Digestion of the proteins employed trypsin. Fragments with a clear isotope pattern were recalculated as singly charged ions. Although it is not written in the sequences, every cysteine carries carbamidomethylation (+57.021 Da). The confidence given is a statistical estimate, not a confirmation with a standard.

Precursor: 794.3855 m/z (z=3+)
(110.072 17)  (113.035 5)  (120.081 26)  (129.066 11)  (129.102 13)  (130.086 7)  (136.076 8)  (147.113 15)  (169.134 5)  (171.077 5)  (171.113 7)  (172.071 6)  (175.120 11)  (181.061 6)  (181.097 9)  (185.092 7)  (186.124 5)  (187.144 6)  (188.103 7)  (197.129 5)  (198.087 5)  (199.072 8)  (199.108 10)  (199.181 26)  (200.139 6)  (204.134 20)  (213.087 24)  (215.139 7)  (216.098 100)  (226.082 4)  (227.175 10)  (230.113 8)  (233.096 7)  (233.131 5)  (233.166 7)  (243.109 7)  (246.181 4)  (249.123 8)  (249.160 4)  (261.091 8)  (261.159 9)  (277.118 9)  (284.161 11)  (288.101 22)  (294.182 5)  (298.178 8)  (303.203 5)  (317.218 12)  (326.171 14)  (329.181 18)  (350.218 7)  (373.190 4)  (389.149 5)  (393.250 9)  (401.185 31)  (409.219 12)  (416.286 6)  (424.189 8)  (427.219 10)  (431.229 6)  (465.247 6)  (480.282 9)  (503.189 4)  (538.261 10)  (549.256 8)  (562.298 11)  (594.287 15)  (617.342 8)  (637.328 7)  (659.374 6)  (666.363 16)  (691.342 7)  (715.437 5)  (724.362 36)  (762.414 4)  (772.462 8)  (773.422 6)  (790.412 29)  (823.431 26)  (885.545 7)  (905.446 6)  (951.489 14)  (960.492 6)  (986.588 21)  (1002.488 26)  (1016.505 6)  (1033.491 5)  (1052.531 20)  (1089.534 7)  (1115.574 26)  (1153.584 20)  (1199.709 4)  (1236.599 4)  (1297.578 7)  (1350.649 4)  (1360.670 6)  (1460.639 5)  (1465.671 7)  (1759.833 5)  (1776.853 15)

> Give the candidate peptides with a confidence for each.
TNIFEPTLDNFENTQHYIGK (0.99)

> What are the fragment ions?
110.072 = Imm-H, 120.081 = Imm-F, 129.102 = y1-H2O, 130.086 = y1-NH3, 136.076 = Imm-Y, 147.113 = y1, 186.124 = y2-H2O, 188.103 = a2, 198.087 = b2-H2O, 199.072 = b2-NH3, 204.134 = y2, 216.098 = b2, 317.218 = y3, 329.181 = b3, 427.219 = internal PTLD, 480.282 = y4, 617.342 = y5, 960.492 = y8, 1089.534 = y9, 1236.599 = y10, 1350.649 = y11, 1465.671 = y12, 1759.833 = y15-NH3, 1776.853 = y15